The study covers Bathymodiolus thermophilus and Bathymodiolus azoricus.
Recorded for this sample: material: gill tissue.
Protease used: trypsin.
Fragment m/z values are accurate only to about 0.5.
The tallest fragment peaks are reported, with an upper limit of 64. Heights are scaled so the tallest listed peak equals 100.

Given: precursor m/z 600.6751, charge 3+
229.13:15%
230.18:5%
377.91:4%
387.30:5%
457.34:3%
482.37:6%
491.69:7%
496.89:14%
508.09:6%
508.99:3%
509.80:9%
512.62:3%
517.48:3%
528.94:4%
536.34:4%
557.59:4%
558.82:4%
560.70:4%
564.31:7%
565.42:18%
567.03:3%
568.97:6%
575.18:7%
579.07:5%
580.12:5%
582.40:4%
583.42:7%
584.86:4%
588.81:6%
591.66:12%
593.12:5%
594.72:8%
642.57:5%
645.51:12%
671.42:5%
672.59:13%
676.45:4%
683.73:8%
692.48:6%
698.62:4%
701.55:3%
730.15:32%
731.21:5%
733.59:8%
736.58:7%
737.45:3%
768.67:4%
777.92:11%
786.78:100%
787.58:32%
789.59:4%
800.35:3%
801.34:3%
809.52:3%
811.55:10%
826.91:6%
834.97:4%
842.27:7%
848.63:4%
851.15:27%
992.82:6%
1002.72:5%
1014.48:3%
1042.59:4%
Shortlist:
1. VEIDTLDKQIQSLIGK, probability 0.99
Mods: none | Precursor error: -0.3 ppm | Bonds covered: 9 of 15 | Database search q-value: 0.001
Peak identities:
b2 229.13
b4 457.34
y9(2+) 508.09
y5 517.48
y10(2+) 565.42
b11(2+) 642.57
y6 645.51
b6 671.42
y12(2+) 672.59
y13(2+) 730.15
y14-H2O(2+) or y14-NH3(2+) 777.92
y14(2+) 786.78
y15(2+) 851.15
b9 1042.59